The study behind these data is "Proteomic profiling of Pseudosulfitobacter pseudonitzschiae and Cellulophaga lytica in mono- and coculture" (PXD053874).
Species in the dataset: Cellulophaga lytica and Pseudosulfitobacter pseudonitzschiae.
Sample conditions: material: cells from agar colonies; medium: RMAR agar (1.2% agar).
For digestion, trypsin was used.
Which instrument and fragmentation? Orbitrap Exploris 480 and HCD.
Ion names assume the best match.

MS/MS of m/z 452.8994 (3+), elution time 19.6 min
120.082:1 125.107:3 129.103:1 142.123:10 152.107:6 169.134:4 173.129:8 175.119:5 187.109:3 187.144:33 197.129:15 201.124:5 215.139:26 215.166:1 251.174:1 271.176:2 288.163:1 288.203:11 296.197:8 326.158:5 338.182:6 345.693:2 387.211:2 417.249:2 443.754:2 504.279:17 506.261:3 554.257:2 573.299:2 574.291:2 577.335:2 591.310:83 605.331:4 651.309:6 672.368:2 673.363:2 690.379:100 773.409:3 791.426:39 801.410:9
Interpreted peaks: y1 = 175.12; y2 = 338.18; y4 = 554.26; y5 = 651.31; y5^2 = 326.16; b4 = 506.26; b5 = 605.33; a5 = 577.34; immonium F = 120.08
Best candidate: KETFVTPTDYR
Posterior probability: 90%
Mods: none
Theoretical neutral mass: 1355.6721 Da
Mass error: +3.1 ppm
Share of listed intensity explained: 8%
Cleavages seen: 6 of 10
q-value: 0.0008
From protein: L-glutamate gamma-semialdehyde dehydrogenase (Celly_0635, F0RB68)
Precursor neutral mass: 1355.676 Da
Peptide ends: one end was not made by the enzyme
Order not fixed by the main ion series: K1-F4, T8-D9